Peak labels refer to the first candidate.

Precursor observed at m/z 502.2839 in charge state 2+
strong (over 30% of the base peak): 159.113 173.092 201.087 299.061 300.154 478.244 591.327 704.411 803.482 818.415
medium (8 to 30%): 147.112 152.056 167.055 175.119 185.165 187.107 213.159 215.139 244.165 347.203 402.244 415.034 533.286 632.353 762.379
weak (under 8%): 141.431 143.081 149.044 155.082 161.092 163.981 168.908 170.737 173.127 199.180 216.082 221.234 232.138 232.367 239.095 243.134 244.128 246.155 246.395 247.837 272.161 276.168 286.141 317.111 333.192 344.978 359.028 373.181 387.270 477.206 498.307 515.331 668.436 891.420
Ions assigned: a2 173.092 | y1 175.119 | internal VI-CO 185.165 | b2 201.087 | internal VI 213.159 | a3 272.161 | y2 276.168 | b3 300.154 | y3 347.203 | y7^2 402.244 | y4 478.244 | y5 591.327 | y6 704.411 | y7 803.482
Possible identities:
* AEVIIMATR, probability 0.99
Mods: none; Precursor mass error: +0.0 ppm; Bond coverage: 7 of 8; From protein: Small ribosomal subunit protein uS3 (rps-3, P48152); Species: Caenorhabditis elegans; Order not shown by the fragments: A1-E2

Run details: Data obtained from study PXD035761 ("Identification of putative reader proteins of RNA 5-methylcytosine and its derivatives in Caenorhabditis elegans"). This one is from Caenorhabditis elegans. Sample conditions: material: whole worm lysate, RNA bait pulldown; time: gravid adult; medium: NGM plates with E. coli HB101. Enzymatic digestion was performed using trypsin. The mass spectrometer used for acquisition was Q Exactive. Multiply charged fragments may be listed at their singly charged m/z, since the data were charge-deconvoluted.